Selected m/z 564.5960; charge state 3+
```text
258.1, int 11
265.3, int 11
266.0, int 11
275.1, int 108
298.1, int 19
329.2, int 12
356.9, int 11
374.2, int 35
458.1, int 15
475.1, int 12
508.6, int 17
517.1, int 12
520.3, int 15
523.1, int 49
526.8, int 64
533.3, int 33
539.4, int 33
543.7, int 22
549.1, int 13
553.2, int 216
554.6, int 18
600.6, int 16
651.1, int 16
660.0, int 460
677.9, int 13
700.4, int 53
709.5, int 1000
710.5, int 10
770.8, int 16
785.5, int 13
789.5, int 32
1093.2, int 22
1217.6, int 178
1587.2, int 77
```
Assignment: NC(cam)VTPTGFDYDKFK, probability 90%
Precursor mass error: +0.0 ppm
Cleavages seen: 4 of 13
Source protein: Uncharacterized protein (AVEN_10361_1, A0A8X6T7G4)
Peptide ends: one end was not made by the enzyme
Residues whose order the peaks leave open: P5-K14
Fragment assignments: y10 = 1217.6, y11(2+) +T = 660.0, y12(2+) +V = 709.5, y13(2+) +C(cam) = 789.5, y13(3+) = 526.8, b2 +NC(cam) = 275.1, b3 +V = 374.2

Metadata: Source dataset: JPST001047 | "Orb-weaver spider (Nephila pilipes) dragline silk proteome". Derived from Nephila pilipes. The sample: material: dragline silk. Proteolysis: trypsin. Spectra from LTQ Orbitrap. MS2 resolution: low (0.5 m/z tolerance).